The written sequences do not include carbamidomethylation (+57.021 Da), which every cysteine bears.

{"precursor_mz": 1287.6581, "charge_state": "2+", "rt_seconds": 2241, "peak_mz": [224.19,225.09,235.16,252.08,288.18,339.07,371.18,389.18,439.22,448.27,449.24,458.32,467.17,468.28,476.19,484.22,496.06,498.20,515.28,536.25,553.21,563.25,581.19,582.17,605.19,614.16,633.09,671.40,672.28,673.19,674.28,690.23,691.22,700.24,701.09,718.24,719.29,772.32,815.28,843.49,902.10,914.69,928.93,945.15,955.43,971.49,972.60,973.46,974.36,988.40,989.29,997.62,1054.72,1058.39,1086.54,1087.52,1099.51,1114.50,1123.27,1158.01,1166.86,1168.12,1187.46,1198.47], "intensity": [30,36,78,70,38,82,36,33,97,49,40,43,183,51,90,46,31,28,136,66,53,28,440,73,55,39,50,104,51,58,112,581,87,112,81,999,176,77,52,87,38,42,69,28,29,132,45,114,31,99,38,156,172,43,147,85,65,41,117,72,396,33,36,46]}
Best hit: IESHNHPSALEPYQGAATGVGGIIR
Certainty: very high
Next best: none in contention
Modified residues: none | Molecular formula: C112H176N34O36 | Theoretical neutral mass: 2573.2986 Da | Precursor mass error: +1.2 ppm | Explained intensity: 77% | Bond coverage: 16 of 24 | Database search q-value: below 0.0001 | Observed mass: 2573.302 Da | Stretches of unproven order: I1-E2, S8-A9, E11-Y13, G15-A16, G19-V20, G22-I23, I24-R25
Peak annotations: 288.18 y2; 458.32 y4; 515.28 y5; 671.40 y7; 772.32 y8; 843.49 y9; 971.49 y11; 1099.51 y12; 928.93 y19 2+; 997.62 y20 2+; 1054.72 y21 2+; 1123.27 y22 2+; 1166.86 y23 2+; 467.17 b4; 581.19 b5; 718.24 b6; 815.28 b7; 973.46 b9; 1086.54 b10; 498.20 y5-NH3; 225.09 b2-H2O; 563.25 b5-H2O; 700.24 b6-H2O; 955.43 b9-H2O; 1198.47 b11-NH3; 439.22 a4; 553.21 a5; 690.23 a6; 1058.39 a10; 1187.46 a11; 468.28 b4 13C; 582.17 b5 13C; 672.28 y7 13C; 719.29 b6 13C; 972.60 y11 13C; 974.36 b9 13C; 1087.52 b10 13C

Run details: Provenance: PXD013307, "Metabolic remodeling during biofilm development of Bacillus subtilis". Origin (species): Bacillus subtilis subsp. subtilis NCIB 3610 = ATCC 6051 = DSM 10. Experimental condition: strain: NCIB 3610; material: pellicle biofilm cells; time: 28 h. Digestion was done with trypsin. MS2 fragmentation method: HCD. Low-resolution MS/MS; allow 0.5 m/z on fragment masses.